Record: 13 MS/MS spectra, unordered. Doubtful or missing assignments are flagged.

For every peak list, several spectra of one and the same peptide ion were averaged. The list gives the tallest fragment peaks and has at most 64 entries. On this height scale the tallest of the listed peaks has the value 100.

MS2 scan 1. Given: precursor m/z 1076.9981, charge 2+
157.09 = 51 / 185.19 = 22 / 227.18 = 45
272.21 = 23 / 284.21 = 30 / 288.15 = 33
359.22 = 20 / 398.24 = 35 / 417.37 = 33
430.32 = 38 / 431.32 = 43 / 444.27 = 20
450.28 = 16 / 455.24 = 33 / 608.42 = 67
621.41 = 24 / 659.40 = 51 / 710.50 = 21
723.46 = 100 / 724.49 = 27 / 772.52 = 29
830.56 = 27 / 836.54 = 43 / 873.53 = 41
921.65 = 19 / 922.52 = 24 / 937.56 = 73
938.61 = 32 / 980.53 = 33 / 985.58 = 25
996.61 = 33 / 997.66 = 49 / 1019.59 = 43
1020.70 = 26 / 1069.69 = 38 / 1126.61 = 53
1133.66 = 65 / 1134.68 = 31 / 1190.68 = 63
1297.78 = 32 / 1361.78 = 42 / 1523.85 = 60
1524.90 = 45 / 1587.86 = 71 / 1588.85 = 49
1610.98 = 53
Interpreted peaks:
ion	m/z
y6	608.42
y7	723.46
y8	836.54
y9	937.56
y11	1133.66
y12	1190.68
y14	1361.78
y16	1587.86
y7 isotope	724.49
y9 isotope	938.61
y11 isotope	1134.68
y16 isotope	1588.85
Putative peptide: TMFDAPEGNGPVTIDLGSM[Oxidation]GK (90%)

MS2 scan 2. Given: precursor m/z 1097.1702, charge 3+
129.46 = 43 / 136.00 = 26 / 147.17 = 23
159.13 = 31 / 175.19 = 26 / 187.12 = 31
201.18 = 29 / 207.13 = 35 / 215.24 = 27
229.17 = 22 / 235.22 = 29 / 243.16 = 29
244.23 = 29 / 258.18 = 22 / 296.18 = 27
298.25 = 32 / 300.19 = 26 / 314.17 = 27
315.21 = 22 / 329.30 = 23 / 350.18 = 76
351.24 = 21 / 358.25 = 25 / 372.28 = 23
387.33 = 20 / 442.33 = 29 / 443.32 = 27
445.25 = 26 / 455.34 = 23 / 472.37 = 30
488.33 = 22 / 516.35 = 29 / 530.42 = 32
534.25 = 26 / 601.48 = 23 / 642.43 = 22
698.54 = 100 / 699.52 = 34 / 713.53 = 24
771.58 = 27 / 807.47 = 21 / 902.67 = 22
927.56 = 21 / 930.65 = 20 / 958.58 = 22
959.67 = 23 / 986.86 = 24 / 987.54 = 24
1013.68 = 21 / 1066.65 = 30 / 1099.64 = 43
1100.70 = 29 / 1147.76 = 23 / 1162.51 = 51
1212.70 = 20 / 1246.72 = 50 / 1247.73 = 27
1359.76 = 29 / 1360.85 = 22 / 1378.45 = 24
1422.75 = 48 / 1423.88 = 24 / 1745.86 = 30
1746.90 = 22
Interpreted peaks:
ion	m/z
y1	147.17
y2	244.23
y3	372.28
y3++	187.12
y5	530.42
y6	601.48
y7	698.54
y9	927.56
y11	1099.64
y12	1246.72
y13	1359.76
y17	1745.86
y21++	1066.65
b2	235.22
b3	350.18
b5	534.25
y23-H2O++	1212.70
b4-H2O	445.25
b5-H2O	516.35
a2	207.13
imm W	159.13
b3 isotope	351.24
y7 isotope	699.52
y11 isotope	1100.70
y12 isotope	1247.73
y13 isotope	1360.85
y17 isotope	1746.90
Putative peptide: SFDLAWQFYGDN[Deamidated]VGDDVLFGDNDPASAKPK (85%); or SFDLAWQ[Deamidated]FYGDNVGDDVLFGDNDPASAKPK (10%)

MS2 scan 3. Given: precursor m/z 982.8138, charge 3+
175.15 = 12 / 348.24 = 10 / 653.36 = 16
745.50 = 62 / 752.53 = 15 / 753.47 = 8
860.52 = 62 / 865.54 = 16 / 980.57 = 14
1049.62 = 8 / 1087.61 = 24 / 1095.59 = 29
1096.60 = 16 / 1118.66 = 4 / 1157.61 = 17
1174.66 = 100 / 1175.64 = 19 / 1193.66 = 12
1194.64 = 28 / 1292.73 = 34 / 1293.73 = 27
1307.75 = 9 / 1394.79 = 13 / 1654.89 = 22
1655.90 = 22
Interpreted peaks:
ion	m/z
y1	175.15
y5	653.36
y6	752.53
y7	865.54
y8	980.57
y9	1095.59
y10	1194.64
y11	1307.75
y12	1394.79
y14	1654.89
b10	1049.62
b12	1193.66
b13	1292.73
b11-H2O	1118.66
y6 isotope	753.47
y9 isotope	1096.60
b13 isotope	1293.73
y14 isotope	1655.90
Putative peptide: SPAPFHNNALSGVPYSLVDDLVAEDYR (90%)

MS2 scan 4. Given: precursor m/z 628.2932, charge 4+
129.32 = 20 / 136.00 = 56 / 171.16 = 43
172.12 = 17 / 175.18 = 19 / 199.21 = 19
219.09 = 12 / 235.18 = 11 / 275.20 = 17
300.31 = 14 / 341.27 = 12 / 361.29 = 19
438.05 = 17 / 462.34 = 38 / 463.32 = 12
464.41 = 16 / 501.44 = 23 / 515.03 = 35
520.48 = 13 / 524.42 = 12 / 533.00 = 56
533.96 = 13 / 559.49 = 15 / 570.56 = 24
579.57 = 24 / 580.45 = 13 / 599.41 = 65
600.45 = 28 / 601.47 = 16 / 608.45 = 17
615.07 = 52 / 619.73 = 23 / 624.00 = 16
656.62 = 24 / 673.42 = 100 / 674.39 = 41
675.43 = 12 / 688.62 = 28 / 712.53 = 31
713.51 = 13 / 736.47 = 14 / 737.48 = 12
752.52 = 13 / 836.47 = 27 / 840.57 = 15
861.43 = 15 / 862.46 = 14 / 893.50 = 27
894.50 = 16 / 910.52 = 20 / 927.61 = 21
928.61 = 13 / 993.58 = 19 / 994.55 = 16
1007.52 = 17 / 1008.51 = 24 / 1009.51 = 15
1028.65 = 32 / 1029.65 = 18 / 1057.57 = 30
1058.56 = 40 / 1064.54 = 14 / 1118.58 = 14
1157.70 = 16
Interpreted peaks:
ion	m/z
y1	175.18
y3	361.29
y4	462.34
y5	599.41
y5++	300.31
y6	712.53
y7	840.57
y8	927.61
y8++	464.41
y9	1028.65
y9++	515.03
y10	1157.70
y10++	579.57
y11++	615.07
y12++	688.62
y14++	752.52
b3	341.27
b3++	171.16
b4	501.44
b6	673.42
b7	836.47
b8	893.50
b9	1007.52
b10	1064.54
b10++	533.00
y8-NH3 or y17-H2O++	910.52
p-H2O++++	624.00
y4 isotope	463.32
y5 isotope	600.45
b6 isotope	674.39
y6 isotope	713.51
b8 isotope	894.50
y8 isotope	928.61
y9 isotope	1029.65
Putative peptide: RLAC[Carbamidomethyl]GDYGNGAM[Oxidation]AETSQIHTSVR (99%)

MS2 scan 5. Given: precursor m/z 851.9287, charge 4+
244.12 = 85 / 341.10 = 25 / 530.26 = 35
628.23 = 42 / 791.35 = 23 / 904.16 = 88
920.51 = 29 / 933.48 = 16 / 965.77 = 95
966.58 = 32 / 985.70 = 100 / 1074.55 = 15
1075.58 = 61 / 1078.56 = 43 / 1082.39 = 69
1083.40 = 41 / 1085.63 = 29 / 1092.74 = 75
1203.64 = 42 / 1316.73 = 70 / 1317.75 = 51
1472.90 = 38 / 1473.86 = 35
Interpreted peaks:
ion	m/z
y2	244.12
y9	1075.58
y10	1203.64
y11	1316.73
y13	1472.90
y18++	965.77
y25+++	920.51
b10	1082.39
b6-H2O	628.23
b7-H2O	791.35
b21-H2O++	1092.74
b10 isotope	1083.40
y11 isotope	1317.75
y13 isotope	1473.86
Putative peptide: TEDNSVYSADYVMVSASLGVLQSDLIQFKPK (90%)

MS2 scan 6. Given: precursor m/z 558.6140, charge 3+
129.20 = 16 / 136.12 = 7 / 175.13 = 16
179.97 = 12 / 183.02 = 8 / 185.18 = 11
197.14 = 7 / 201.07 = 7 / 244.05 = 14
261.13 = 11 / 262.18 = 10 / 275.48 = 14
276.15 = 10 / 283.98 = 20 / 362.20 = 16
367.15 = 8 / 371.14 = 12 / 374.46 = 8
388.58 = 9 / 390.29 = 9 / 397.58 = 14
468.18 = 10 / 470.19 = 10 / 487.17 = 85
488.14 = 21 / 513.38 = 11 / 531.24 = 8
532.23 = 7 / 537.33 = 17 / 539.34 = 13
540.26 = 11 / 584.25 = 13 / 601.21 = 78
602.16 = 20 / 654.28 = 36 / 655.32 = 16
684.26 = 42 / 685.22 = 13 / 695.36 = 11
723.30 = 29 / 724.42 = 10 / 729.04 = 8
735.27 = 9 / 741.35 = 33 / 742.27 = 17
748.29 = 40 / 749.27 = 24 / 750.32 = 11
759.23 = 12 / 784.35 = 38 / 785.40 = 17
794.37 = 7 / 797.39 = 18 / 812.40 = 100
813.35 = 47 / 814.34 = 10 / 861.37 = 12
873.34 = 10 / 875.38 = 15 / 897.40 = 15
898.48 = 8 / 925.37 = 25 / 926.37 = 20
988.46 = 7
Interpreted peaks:
ion	m/z
y1	175.13
y2	276.15
y3	390.29
y4	487.17
y4++	244.05
y6	749.27
y14++	759.23
b3	367.15
b4	468.18
b5	539.34
b7	741.35
b7++	371.14
b8	812.40
b9	925.37
y4-NH3	470.19
y5-H2O	584.25
b7-H2O	723.30
b7-H2O++	362.20
b8-H2O	794.37
b6 or y12++	654.28
y4 isotope	488.14
b7-H2O isotope	724.42
b7 isotope	742.27
b8 isotope	813.35
Putative peptide: RPITADSALM[Oxidation]N[Deamidated]PNTR (99%)

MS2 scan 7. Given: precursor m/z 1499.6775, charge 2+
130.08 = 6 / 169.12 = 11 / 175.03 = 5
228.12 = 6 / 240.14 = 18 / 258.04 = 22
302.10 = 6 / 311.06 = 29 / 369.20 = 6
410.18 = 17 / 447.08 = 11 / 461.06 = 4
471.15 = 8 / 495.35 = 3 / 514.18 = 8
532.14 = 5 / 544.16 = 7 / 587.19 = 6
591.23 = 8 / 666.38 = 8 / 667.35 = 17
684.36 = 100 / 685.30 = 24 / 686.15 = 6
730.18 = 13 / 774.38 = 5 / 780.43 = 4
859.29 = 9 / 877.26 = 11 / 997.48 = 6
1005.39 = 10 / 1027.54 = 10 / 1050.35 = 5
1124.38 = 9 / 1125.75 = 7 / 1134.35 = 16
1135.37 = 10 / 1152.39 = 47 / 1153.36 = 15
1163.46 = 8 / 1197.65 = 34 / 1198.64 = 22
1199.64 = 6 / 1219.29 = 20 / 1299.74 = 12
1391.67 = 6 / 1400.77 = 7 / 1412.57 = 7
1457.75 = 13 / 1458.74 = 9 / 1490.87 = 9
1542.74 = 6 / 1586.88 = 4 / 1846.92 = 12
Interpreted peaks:
ion	m/z
y5	587.19
y6	684.36
y9	1027.54
y12	1400.77
y13	1457.75
y14	1586.88
y16	1846.92
y17++	997.48
y21++	1219.29
y24++	1391.67
b4	447.08
b8	877.26
b9	1005.39
b10	1152.39
b12	1412.57
y1-NH3	130.08
y2-NH3	258.04
y4-NH3	471.15
y6-H2O	666.38
y6-NH3	667.35
y7-NH3	780.43
b5-H2O	544.16
b7-H2O	730.18
b8-H2O	859.29
b10-H2O	1134.35
b21-H2O++	1197.65
a6	591.23
a10	1124.38
p-H2O++	1490.87
y6 isotope	685.30
b10 isotope	1153.36
y13 isotope	1458.74
Putative peptide: TDDDDGEEKFPYEGPEFTELPVNVQK (99%)

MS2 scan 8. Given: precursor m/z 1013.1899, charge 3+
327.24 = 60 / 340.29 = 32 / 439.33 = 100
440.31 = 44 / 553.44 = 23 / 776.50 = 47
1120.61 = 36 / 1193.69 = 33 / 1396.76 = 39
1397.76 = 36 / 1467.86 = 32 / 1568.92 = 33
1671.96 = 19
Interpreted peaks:
ion	m/z
y3	439.33
y6	776.50
y11	1396.76
y12	1467.86
y13	1568.92
y21++	1193.69
y11 isotope	1397.76
Putative peptide: VLLIVNVASQ[Deamidated]C[Carbamidomethyl]GLTTANYTELSHIYEK (35%); or VLLIVNVASQC[Carbamidomethyl]GLTTAN[Deamidated]YTELSHIYEK (15%); or VLLIVN[Deamidated]VASQC[Carbamidomethyl]GLTTANYTELSHIYEK (10%)

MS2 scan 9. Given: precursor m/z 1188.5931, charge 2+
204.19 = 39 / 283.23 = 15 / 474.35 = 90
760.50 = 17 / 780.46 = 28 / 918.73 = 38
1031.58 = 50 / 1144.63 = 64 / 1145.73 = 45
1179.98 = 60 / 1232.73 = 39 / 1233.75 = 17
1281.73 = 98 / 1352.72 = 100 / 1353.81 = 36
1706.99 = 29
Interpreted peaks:
ion	m/z
y4	474.35
y10	1031.58
y11	1144.63
y12	1281.73
y13	1352.72
y17	1706.99
y18++	918.73
b13	1232.73
b9-H2O	780.46
p-H2O++	1179.98
y11 isotope	1145.73
b13 isotope	1233.75
y13 isotope	1353.81
Putative peptide: SPAADVEAGLLAHLNSAGEVPDSR (90%)

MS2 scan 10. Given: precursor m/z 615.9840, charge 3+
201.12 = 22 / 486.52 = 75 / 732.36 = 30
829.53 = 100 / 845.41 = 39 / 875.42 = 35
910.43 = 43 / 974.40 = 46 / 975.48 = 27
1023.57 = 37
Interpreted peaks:
ion	m/z
y6	732.36
y7	845.41
y8	974.40
y15++	829.53
y8 isotope	975.48
Putative peptide: TSDGGVELLELM[Oxidation]KPGQR (90%)

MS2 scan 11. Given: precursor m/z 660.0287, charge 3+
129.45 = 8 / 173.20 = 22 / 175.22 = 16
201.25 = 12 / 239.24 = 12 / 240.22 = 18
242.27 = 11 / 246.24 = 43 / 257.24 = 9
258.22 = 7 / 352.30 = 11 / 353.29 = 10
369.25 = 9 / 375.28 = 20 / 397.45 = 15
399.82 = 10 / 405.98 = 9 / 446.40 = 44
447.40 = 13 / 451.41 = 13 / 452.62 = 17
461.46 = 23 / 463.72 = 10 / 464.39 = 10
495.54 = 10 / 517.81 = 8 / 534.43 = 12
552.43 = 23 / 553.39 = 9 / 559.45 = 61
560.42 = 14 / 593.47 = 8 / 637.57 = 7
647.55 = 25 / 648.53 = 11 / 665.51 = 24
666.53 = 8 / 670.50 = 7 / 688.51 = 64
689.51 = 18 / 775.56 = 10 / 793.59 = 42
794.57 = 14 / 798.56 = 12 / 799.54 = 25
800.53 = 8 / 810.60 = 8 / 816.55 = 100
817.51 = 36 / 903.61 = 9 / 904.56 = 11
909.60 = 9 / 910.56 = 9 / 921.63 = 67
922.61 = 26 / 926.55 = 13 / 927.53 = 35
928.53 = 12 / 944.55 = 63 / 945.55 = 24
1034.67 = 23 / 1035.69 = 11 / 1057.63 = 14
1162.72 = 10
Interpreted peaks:
ion	m/z
y1	175.22
y2	246.24
y3	375.28
y4	446.40
y5	559.45
y6	688.51
y7	816.55
y8	944.55
y9	1057.63
b2	201.25
b4	451.41
b5	552.43
b6	665.51
b7	793.59
b7++	397.45
b8	921.63
b8++	461.46
b9	1034.67
b9++	517.81
b10	1162.72
y6-H2O	670.50
y7-H2O	798.56
y7-NH3	799.54
y8-H2O	926.55
y8-NH3	927.53
b5-H2O	534.43
b6-H2O	647.55
b7-H2O	775.56
b8-H2O	903.61
a2	173.20
y4 isotope	447.40
b5 isotope	553.39
y5 isotope	560.42
b6-H2O isotope	648.53
b6 isotope	666.53
y6 isotope	689.51
b7 isotope	794.57
y7-NH3 isotope	800.53
y7 isotope	817.51
b8 isotope	922.61
y8-NH3 isotope	928.53
y8 isotope	945.55
b9 isotope	1035.69
Putative peptide: SLLHTIQQLQQELAEAR (99%)

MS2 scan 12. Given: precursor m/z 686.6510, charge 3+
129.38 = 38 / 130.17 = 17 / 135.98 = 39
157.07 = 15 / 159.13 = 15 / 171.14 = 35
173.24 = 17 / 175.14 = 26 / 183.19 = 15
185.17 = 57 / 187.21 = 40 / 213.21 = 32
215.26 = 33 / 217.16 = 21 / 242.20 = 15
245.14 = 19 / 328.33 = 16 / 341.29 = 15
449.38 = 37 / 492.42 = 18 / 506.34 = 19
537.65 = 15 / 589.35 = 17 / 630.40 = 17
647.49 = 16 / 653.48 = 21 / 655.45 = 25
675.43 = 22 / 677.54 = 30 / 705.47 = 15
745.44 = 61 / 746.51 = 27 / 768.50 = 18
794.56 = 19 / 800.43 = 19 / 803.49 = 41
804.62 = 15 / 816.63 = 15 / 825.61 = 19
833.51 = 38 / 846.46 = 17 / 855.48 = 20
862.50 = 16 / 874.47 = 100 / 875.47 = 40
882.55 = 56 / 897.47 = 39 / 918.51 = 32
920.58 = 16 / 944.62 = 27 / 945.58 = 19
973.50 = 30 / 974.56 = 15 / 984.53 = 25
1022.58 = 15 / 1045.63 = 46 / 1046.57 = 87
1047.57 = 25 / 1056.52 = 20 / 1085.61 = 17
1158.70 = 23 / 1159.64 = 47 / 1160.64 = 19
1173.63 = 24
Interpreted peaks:
ion	m/z
y5	506.34
y6	653.48
y7	800.43
y8	897.47
y8++	449.38
y9	984.53
y10	1085.61
b4	630.40
b5	745.44
b6	874.47
b7	973.50
y2-NH3	217.16
b8-H2O	1056.52
b13-H2O++	803.49
a6	846.46
imm W	159.13
b5 isotope	746.51
b6 isotope	875.47
b7 isotope	974.56
Putative peptide: RWTWDEVTSPFM[Oxidation]ASNSK (99%)

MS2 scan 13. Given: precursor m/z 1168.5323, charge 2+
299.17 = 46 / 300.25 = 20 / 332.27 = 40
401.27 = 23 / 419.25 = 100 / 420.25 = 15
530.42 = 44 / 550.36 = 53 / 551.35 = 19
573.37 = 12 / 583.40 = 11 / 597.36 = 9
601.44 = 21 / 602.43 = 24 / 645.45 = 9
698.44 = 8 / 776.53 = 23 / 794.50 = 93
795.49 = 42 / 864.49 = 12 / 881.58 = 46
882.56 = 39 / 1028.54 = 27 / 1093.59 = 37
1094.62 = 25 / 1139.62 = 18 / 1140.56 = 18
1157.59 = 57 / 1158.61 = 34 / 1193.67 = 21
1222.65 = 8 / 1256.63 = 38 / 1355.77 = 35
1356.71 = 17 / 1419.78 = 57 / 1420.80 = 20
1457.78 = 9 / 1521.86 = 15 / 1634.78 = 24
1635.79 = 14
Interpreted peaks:
ion	m/z
y3	332.27
y4	419.25
y5	550.36
y7	794.50
y8	881.58
y9	1028.54
y10	1157.59
y11	1256.63
y12	1419.78
y14	1634.78
b3	401.27
b4	530.42
b5	601.44
y7-H2O	776.53
y8-NH3	864.49
y10-H2O	1139.62
y10-NH3	1140.56
b5-H2O	583.40
a5	573.37
y4 isotope	420.25
y5 isotope	551.35
y7 isotope	795.49
y10 isotope	1158.61
y12 isotope	1420.80
y14 isotope	1635.79
Putative peptide: TLWEATNTYVEM[Oxidation]SPFMSANK (99%)

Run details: Sample source (organism): Zea mays. Fragmentation method: HCD. Fragment tolerance: 0.5 m/z.